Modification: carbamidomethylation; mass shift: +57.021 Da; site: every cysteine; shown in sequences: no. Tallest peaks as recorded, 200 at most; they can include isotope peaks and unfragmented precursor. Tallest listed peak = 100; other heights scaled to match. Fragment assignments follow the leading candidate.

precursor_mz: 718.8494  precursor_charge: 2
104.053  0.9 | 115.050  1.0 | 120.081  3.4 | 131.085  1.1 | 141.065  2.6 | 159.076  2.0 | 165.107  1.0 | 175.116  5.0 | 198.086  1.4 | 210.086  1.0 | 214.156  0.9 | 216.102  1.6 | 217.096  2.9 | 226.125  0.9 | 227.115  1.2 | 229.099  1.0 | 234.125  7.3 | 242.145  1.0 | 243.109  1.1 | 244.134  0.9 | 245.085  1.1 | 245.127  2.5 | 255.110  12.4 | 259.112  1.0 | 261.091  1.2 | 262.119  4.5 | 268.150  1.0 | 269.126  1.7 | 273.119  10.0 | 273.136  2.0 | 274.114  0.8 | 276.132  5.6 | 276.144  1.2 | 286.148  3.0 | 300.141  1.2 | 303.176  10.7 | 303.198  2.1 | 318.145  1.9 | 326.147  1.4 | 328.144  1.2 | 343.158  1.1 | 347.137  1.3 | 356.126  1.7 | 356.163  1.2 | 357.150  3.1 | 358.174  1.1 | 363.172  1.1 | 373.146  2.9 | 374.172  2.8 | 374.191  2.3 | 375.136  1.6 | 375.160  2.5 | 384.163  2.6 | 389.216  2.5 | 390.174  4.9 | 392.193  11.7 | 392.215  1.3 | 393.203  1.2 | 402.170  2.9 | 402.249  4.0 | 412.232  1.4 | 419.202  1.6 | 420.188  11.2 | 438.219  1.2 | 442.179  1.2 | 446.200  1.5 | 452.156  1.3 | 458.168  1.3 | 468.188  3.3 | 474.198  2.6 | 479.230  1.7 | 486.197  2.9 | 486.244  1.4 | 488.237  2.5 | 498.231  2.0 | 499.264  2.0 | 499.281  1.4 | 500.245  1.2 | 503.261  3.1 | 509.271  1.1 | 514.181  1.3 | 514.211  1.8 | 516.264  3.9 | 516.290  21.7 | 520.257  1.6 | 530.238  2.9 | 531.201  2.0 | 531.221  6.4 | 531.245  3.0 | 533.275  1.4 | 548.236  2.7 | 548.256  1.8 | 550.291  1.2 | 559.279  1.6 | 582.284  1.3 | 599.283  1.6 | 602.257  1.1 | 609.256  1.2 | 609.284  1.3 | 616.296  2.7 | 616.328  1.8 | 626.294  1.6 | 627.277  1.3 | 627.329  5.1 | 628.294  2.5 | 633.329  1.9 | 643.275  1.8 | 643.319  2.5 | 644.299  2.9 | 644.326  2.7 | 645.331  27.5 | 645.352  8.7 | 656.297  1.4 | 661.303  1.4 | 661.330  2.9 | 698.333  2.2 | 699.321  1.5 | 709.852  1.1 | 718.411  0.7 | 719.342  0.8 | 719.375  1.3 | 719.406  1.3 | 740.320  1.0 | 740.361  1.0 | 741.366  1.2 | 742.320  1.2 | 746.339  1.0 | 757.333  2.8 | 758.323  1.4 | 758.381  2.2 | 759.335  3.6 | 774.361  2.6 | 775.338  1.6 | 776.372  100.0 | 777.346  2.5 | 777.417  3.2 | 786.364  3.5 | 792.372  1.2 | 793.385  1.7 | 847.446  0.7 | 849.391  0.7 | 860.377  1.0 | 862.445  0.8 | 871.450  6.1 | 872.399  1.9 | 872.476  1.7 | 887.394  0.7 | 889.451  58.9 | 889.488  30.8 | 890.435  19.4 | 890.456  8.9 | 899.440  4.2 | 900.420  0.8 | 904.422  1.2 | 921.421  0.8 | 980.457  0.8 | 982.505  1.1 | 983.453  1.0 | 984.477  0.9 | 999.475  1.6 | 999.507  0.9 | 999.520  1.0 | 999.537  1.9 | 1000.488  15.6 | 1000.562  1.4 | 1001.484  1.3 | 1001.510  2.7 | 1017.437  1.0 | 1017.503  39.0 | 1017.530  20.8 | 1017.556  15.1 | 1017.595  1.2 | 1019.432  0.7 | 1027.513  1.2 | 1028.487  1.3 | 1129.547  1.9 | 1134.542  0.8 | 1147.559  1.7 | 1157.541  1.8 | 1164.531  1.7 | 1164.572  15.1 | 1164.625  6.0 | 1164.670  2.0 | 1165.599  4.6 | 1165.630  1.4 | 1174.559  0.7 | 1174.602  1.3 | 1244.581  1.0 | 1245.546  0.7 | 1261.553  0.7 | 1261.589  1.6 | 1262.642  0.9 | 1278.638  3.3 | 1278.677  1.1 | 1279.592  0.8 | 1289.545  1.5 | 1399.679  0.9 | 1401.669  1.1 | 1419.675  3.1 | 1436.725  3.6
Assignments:
- 175.116: y1 +R
- 303.176: y2 +Q
- 402.249: y3 +V
- 516.290: y4 +N
- 645.331: y5 +E
- 776.372: y6 +M
- 889.451: y7 +L
- 1017.503: y8 +Q
- 1164.572: y9 +F
- 1278.638: y10 +N
- 159.076: b2 +GT
- 273.119: b3 +N
- 420.188: b4 +F
- 548.256: b5 +Q
- 661.330: b6 +L
- 792.372: b7 +M
- 921.421: b8 +E
- 1134.542: b10 +NV
- 286.148: y2-NH3
- 499.264: y4-NH3
- 627.329: y5-H2O
- 628.294: y5-NH3
- 759.335: y6-NH3
- 871.450: y7-H2O
- 999.507: y8-H2O
- 1000.488: y8-NH3
- 1147.559: y9-NH3
- 1261.589: y10-NH3
- 141.065: b2-H2O
- 255.110: b3-H2O
- 402.170: b4-H2O
- 530.238: b5-H2O
- 531.221: b5-NH3
- 643.319: b6-H2O
- 644.299: b6-NH3
- 774.361: b7-H2O
- 775.338: b7-NH3
- 1017.437: b9-H2O
- 1244.581: b11-H2O
- 1245.546: b11-NH3
- 245.127: a3
- 392.193: a4
- 709.852: precursor-H2O++
- 234.125: int. NF-CO
- 261.091: int. ME
- 262.119: int. NF
- 276.132: int. FQ
- 356.163: int. LME-H2O
- 374.172: int. LME
- 375.136: int. MEN
- 389.216: int. FQL
- 390.174: int. NFQ
- 474.198: int. MENV
- 503.261: int. NFQL
- 520.257: int. FQLM
- 104.053: Imm-M
- 120.081: Imm-F
- 890.456: y7 M+1
- 1001.484: y8-NH3 M+1
Call: GTNFQLMENVQR (prob. 99%)
Mods: none; Molecular formula: C60H97N19O20S; Mass error: -2.5 ppm; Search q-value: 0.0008; Precursor neutral mass: 1435.684 Da

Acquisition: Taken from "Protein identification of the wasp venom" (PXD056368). Descriptive proteome analysis of the venom of the wasp Vespa mandarinia, alongside peptidome and metabolome analyses, to catalogue venom proteins, toxic peptides and bioactive metabolites. This dataset has a single proteomics run and no comparison groups. Sample details: organism: Vespa mandarinia; material: venom sac (female wasp); extract: acetone-precipitated protein, SDS-PAGE in-gel tryptic digest. The enzyme used for digestion was trypsin. The measurements were made on TripleTOF 5600+.